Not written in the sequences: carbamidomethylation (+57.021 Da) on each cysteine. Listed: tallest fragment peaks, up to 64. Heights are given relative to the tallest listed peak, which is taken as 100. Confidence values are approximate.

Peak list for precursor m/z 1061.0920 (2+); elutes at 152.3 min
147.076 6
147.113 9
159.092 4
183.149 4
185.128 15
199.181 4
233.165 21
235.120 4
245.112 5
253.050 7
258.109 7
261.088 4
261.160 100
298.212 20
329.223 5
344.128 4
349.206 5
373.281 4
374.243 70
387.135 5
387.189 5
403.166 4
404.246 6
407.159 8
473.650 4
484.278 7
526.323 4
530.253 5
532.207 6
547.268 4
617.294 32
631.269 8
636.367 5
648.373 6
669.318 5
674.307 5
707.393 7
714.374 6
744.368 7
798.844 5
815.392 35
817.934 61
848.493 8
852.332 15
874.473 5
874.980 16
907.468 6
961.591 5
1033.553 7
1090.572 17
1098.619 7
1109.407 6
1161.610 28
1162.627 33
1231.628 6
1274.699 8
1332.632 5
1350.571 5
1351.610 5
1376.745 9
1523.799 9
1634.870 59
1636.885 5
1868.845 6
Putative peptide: LFLLPEFYHITVMLSGIK, almost certain
Mods: none | Theoretical neutral mass: 2120.1744 Da | Mass error: -2.3 ppm | Bonds covered: 8 of 17 | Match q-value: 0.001 | Residues whose order the peaks leave open: L1-F2, P5-Y8, H9-I10, T11-V12, M13-L14, S15-I17
Labelled peaks:
m/z 261.160: b2
m/z 374.243: b3
m/z 817.934: y14^2+
m/z 1634.870: y14
m/z 233.165: a2
m/z 147.113: y1
m/z 848.493: y8
m/z 1098.619: y10
m/z 404.246: y4
m/z 648.373: y6
m/z 874.473: y15^2+

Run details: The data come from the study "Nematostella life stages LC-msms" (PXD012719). The sample was sourced from Nematostella vectensis. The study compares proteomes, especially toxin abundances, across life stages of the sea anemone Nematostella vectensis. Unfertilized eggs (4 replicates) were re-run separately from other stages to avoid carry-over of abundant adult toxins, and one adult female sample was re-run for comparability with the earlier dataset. Protease used: trypsin. Fragmentation was carried out by HCD, with Q Exactive as the instrument.